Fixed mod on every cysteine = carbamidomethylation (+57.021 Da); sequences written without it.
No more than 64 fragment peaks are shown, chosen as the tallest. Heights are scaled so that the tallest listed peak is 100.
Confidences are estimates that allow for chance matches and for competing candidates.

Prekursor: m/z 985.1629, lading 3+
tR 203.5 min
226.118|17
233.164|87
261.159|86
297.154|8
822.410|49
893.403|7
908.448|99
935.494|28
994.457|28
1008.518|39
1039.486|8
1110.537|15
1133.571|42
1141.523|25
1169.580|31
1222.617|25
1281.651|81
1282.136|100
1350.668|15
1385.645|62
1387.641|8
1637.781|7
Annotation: int PQ 226.118; a_2 233.164; b_2 261.159; int PQA 297.154; y_7 908.448; y_8 1039.486; y_9 1110.537; y_20²⁺ 1133.571; y_23²⁺ 1281.651; y_12 1387.641
Best match: FIMPQAPTRPVTINGGYAMPSWYDIK, 90%
Matched intensity: 52%
Source protein: Carboxylesterase 2 (estB, Q88NB6)
Protein positions: 46-71
Organism: Pseudomonas putida

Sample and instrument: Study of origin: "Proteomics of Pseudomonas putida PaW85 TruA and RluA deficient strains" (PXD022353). Sample species: Pseudomonas putida KT2440. Sample conditions: strain: PaW85 (KT2440 isogenic); material: whole cells; genotype: wild type; medium: M9 glucose + casamino acids; time: mid-log phase. Peptides were generated by digestion with trypsin. Mass spectrometer used: LTQ Orbitrap XL.